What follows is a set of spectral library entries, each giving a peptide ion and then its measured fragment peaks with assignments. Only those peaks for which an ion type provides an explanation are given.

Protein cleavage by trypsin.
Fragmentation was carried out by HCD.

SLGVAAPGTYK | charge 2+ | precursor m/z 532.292
147.113 55 y1
155.081 34 internal PG
157.097 40 internal GV
171.113 15 internal LG
173.129 999 a2
183.113 13 b2-H2O
201.123 312 b2
228.134 76 internal GVA
237.124 38 internal TY-CO
238.119 32 internal PGT-H2O
247.108 34 internal TY-H2O
256.129 93 internal PGT
258.145 356 b3
265.117 16 internal TY
299.172 14 internal GVAA
310.176 75 y2
393.213 15 y3-H2O
410.241 25 b5-H2O
411.225 51 y3
468.246 30 y4
547.288 118 y5-H2O
565.298 846 y5
618.330 26 y6-H2O
636.336 252 y6
689.365 29 y7-H2O
707.371 441 y7
806.447 57 y8
845.457 30 y9-H2O
863.463 452 y9
Probability: 99%

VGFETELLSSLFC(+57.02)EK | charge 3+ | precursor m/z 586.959
147.076 40 internal SS-CO
147.112 41 y1
157.097 39 b2
173.128 113 internal LS-CO
175.071 33 internal SS
177.102 99 internal GF-CO
201.123 105 internal LS
205.097 84 internal GF
213.087 43 internal ET-H2O
231.097 146 internal ET
258.145 143 y2-H2O
270.146 101 internal LSS-H2O
276.153 132 y2
277.119 99 internal FE
288.156 41 internal LSS
290.079 113 internal C(+57.02)E
304.166 40 b3
308.107 91 internal FC(+57.02)
334.138 69 internal GFE
344.182 110 internal TEL
418.176 75 y3-H2O
419.162 39 y3-NH3
421.191 34 internal LFC(+57.02)
433.212 74 b4
436.185 609 y3
516.242 91 b5-H2O
534.256 35 b5
583.253 871 y4
645.288 201 b6-H2O
663.294 242 b6
696.339 372 y5
748.389 33 a7
758.367 145 b7-H2O
776.381 260 b7
783.371 459 y6
852.389 74 y7-H2O
870.401 999 y7
889.471 31 b8
965.478 42 y8-H2O
983.487 188 y8
1096.575 35 y9
Probability: 99%

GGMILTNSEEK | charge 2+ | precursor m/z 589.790
147.113 55 y1
199.180 75 internal IL-CO
216.097 49 internal TN
217.136 121 internal MI-CO
218.096 50 a3
227.175 20 internal IL
245.132 27 internal MI
246.090 552 b3
258.144 90 y2-H2O
276.156 124 y2
303.130 16 internal TNS
331.179 221 a4
346.125 21 internal SEE
359.175 167 b4
387.186 48 y3-H2O
405.198 23 y3
416.213 22 internal LTNS
432.174 20 internal TNSE
460.170 18 internal NSEE
492.229 160 y4
561.281 96 y10^2
606.270 197 y5
689.311 45 y6-H2O
690.300 45 y6-NH3
707.320 802 y6
802.393 130 y7-H2O
820.405 999 y7
933.486 250 y8
Probability: 99%

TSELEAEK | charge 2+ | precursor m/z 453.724
147.112 511 y1
161.092 895 a2
171.076 140 b2-H2O
189.087 704 b2
199.072 104 internal SE-H2O
201.086 101 internal EA
217.082 144 internal SE
225.123 102 internal EL-H2O
243.133 137 internal EL
258.145 675 y2-H2O
276.155 494 y2
300.118 124 b3-H2O
318.129 95 b3
347.192 473 y3
458.227 137 y4-H2O
476.237 518 y4
589.319 855 y5
700.355 184 y6-H2O
718.363 999 y6
805.393 831 y7
Probability: 99%

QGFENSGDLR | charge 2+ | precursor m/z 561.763
158.092 55 a2
168.076 165 b2-H2O
175.119 222 y1
186.087 60 b2
249.124 31 internal FE-CO
277.117 63 internal FE
288.202 999 y2
316.131 124 b3-NH3
460.251 180 y4
547.285 282 y5
552.755 325 precursor-H2O^2
644.302 221 y6-NH3
661.327 350 y6
772.353 40 y7-H2O
790.368 298 y7
817.312 180 b8-H2O
937.437 226 y8
994.466 126 y9
Probability: 99%